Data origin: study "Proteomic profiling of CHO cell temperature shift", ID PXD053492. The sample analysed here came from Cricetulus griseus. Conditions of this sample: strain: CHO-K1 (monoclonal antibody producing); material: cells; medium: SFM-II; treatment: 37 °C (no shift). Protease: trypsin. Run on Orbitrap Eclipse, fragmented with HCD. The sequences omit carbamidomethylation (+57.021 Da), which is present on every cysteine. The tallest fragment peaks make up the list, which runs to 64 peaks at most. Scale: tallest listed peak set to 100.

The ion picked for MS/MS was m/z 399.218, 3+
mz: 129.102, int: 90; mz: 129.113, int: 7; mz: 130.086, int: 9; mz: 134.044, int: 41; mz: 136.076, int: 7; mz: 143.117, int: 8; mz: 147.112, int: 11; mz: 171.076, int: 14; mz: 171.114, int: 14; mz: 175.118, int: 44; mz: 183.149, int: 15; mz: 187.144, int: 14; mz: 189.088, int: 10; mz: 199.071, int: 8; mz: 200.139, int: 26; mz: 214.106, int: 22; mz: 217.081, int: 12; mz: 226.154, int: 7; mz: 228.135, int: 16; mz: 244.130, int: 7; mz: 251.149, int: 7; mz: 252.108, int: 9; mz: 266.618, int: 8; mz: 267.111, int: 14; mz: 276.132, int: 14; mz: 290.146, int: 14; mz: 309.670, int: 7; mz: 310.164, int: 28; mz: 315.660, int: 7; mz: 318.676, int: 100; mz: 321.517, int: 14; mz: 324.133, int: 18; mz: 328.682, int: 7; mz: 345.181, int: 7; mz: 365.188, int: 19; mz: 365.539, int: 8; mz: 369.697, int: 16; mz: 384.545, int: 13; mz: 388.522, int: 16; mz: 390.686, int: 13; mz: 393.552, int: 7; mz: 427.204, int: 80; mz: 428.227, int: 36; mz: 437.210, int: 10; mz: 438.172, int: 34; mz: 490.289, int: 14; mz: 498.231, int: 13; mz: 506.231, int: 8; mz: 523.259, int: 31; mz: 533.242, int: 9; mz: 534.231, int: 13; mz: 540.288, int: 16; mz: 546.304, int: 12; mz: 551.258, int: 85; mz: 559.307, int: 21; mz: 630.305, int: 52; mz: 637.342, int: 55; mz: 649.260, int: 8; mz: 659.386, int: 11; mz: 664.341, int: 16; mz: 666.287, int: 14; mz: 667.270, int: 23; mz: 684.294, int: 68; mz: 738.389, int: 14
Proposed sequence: TDKLTPIHDR
Est. probability: 0.99
PTMs: none; Chemical formula: C51H86N16O17; Calculated monoisotopic mass: 1194.6357 Da; Share of listed intensity explained: 30%; Cleavages seen: 8 of 9; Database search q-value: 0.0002; Cleavage: one end was not made by the enzyme
Peak labels:
- 427.204: y3
- 637.342: y5
- 175.118: y1
- 523.259: y4-17
- 310.164: y5-18^2+
- 214.106: y3^2+
- 559.307: b5
- 540.288: y4
- 369.697: y6^2+
- 290.146: y2
- 490.289: y8^2+
- 738.389: y6
- 217.081: b2
- 189.088: a2
- 199.071: b2-18
- 345.181: b3
- 328.682: b6^2+
- 129.113: R immonium